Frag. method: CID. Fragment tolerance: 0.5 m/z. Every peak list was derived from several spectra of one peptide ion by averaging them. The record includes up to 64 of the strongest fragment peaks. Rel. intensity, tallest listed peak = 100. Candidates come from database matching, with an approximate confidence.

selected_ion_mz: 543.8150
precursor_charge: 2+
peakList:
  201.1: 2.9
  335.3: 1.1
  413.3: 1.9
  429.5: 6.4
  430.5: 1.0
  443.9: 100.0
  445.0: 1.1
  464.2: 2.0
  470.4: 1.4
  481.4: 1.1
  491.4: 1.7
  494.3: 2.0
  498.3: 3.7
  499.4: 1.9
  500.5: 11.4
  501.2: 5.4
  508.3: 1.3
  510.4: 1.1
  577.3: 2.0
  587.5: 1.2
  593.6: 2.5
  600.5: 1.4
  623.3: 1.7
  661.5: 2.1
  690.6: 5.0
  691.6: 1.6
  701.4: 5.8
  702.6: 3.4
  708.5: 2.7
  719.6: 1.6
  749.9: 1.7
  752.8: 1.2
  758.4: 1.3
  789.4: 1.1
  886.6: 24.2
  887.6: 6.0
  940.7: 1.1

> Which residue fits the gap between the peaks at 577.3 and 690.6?
Difference 113.3, in line with leucine or isoleucine (L/I) (residue mass 113.1).

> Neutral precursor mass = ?
1085.615 Da, the result of (m/z minus 1.00728) times 2.

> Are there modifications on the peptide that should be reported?
No, there is none to report.

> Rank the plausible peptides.
VTPVLLEGMK
Conf.: 0.99

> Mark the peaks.
443.9 → y8²⁺
886.6 → y8
887.6 → y8 13C
690.6 → y6
201.1 → b2
494.3 → y9²⁺
577.3 → y5
691.6 → y6 13C

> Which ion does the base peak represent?
Peak m/z 443.9 -> y8²⁺: the last 8 residues (PVLLEGMK), charge 2+.

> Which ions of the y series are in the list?
y5, y6, y8 and y9.